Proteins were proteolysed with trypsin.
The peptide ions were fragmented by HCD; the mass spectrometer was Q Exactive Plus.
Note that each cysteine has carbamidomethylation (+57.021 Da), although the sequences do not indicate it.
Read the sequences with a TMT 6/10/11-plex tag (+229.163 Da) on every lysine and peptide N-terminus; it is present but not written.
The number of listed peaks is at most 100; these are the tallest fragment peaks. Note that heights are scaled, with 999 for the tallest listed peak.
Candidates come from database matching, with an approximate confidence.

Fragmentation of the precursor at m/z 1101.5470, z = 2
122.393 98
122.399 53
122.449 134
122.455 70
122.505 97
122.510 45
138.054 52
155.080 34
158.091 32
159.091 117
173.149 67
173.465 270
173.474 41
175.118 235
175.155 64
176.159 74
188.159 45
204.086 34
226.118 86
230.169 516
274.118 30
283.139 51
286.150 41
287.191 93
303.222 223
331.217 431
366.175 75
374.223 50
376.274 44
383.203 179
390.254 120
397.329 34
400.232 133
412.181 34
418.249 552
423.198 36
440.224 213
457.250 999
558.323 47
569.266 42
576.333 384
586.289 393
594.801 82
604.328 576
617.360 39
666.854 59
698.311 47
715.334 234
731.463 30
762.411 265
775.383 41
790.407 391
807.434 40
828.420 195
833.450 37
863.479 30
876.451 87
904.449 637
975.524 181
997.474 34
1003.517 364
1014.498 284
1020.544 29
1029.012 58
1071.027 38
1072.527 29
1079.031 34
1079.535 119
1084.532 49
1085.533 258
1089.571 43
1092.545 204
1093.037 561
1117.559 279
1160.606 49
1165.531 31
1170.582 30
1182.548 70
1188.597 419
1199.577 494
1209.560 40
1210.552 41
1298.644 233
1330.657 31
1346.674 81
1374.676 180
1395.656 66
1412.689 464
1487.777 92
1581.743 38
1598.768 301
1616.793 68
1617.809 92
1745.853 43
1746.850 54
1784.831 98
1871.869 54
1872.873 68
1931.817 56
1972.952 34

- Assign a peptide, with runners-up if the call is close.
  TSWWNVNAWIEEGPQR
Certainty: very high

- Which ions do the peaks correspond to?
  175.118: y1
400.232: y3
457.250: y4
586.289: y5
715.334: y6
828.420: y7
1014.498: y8
1085.533: y9
1199.577: y10
1298.644: y11
1412.689: y12
1598.768: y13
1784.831: y14
1871.869: y15
331.217: b1
418.249: b2
604.328: b3
790.407: b4
904.449: b5
1003.517: b6
1117.559: b7
1188.597: b8
1374.676: b9
1616.793: b11
1745.853: b12
158.091: y1-17
286.150: y2-17
383.203: y3-17
440.224: y4-17
569.266: y5-17
698.311: y6-17
997.474: y8-17
1182.548: y10-17
1395.656: y12-17
1581.743: y13-17
1170.582: b8-18
303.222: a1
390.254: a2
576.333: a3
762.411: a4
876.451: a5
975.524: a6
1089.571: a7
1160.606: a8
1346.674: a9
1092.545: p-18^2
1093.037: p-17^2
155.080: GP internal
226.118: PQ internal
274.118: SW internal
283.139: GPQ internal
412.181: EGPQ internal
159.091: imm(W)
230.169: intact tag
1617.809: b11 M+1
1746.850: b12 M+1
1872.873: y15 M+1

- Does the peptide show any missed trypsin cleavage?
  No site was missed.